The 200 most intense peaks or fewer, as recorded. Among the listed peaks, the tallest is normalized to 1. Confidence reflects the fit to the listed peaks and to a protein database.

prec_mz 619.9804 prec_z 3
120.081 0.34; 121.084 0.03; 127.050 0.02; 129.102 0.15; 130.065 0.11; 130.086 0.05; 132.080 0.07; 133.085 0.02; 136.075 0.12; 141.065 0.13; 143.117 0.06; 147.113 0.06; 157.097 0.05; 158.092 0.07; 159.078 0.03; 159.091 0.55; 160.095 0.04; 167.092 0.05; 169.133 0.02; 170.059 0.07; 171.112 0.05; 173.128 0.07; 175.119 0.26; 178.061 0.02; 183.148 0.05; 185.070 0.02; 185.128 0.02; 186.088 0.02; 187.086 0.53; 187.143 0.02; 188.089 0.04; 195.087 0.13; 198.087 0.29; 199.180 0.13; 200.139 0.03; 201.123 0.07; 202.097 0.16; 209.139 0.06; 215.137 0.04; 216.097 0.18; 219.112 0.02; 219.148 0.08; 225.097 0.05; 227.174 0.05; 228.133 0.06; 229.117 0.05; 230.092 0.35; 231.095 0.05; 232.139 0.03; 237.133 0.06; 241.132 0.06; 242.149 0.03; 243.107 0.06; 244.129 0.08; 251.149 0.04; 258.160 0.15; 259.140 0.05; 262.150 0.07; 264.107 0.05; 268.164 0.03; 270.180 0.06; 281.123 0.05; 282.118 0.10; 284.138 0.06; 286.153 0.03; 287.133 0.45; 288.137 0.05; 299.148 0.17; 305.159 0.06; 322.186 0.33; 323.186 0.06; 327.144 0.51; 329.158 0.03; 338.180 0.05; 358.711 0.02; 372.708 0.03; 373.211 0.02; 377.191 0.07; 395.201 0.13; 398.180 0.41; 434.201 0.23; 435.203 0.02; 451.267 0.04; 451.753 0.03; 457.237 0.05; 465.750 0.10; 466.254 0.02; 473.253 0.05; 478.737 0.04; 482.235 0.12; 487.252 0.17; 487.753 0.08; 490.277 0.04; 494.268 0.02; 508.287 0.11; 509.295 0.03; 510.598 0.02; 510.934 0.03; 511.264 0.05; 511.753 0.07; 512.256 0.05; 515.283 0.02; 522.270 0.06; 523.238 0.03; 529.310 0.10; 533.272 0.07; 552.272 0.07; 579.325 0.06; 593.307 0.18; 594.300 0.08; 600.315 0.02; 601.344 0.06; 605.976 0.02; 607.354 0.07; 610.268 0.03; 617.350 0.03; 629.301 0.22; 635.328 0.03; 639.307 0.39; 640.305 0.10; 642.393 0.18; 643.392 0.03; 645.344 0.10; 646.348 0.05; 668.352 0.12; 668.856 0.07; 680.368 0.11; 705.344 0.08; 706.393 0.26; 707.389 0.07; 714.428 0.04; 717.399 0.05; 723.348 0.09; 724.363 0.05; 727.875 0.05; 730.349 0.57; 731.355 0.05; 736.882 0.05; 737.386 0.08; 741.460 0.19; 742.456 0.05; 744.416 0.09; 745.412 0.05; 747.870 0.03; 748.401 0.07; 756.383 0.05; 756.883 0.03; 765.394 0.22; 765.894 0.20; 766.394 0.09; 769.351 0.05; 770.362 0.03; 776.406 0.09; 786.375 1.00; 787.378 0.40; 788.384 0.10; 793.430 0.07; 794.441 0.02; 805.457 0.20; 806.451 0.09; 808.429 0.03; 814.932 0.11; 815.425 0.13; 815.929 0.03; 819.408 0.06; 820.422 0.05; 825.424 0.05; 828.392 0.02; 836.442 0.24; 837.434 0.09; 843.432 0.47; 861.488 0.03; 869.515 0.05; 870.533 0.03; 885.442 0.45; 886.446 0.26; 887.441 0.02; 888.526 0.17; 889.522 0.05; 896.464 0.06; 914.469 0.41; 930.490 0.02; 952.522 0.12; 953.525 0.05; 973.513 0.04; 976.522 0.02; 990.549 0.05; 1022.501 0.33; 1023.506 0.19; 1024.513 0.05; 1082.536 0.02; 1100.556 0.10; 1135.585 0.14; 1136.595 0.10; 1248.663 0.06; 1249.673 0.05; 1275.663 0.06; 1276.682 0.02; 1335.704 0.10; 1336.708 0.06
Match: [Carbamyl]-WVGHSLLHVFSTEFR
Confidence in the match: 99%
Not ruled out: none close
Modifications: carbamylation on the N-terminus
Precursor mass error: -6.9 ppm
Cleavages seen: 13 of 14
Protein match: Pseudouridylate synthase RPUSD2 (RPUSD2, Q8IZ73)
Protein positions: 157-171
Species: Homo sapiens
Annotated peaks: imm. F (120.081) | imm. F isotope (121.084) | y1-NH3 (158.092) | imm. W (159.091) | imm. W isotope (160.095) | y1 (175.119) | a1 (202.097) | b1 (230.092) | b1 isotope (231.095) | int. GHS-H2O (264.107) | int. GHS (282.118) | y2-NH3 (305.159) | y2 (322.186) | b2 (329.158) | int. HSL (338.180) | int. GHSL (395.201) | y3-NH3 (434.201) | y3-NH3 isotope (435.203) | int. HSLL (451.267) | b8^2+ (487.252) | b8^2+ isotope (487.753) | y13^3+ (510.598) | y13^3+ isotope (510.934) | y8^2+ (511.753) | y8^2+ isotope (512.256) | b4 (523.238) | y4 (552.272) | b5 (610.268) | y5 (639.307) | y5 isotope (640.305) | y11^2+ (668.352) | y11^2+ isotope (668.856) | b6-H2O (705.344) | b6 (723.348) | y12-H2O^2+ (727.875) | y12^2+ (736.882) | y12^2+ isotope (737.386) | y13-H2O^2+ (756.383) | y13-H2O^2+ isotope (756.883) | y13^2+ (765.394) | y13^2+ isotope (765.894) | y13^2+ 2nd isotope (766.394) | y6-NH3 (769.351) | y6 (786.375) | y6 isotope (787.378) | y6 2nd isotope (788.384) | y14^2+ (814.932) | b7 (836.442) | y7 (885.442) | y7 isotope (886.446) | y8 (1022.501) | y8 isotope (1023.506) | y8 2nd isotope (1024.513) | y9 (1135.585) | y9 isotope (1136.595) | y10 (1248.663) | y10 isotope (1249.673) | y11 (1335.704) | y11 isotope (1336.708)

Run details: Source organism: Homo sapiens. Sample conditions: run type: fraction series; strain: HEK293; material: cells; dose: 1 mg peptide; fraction: 04. Proteolysis was carried out with trypsin. Note that fragmentation was by HCD.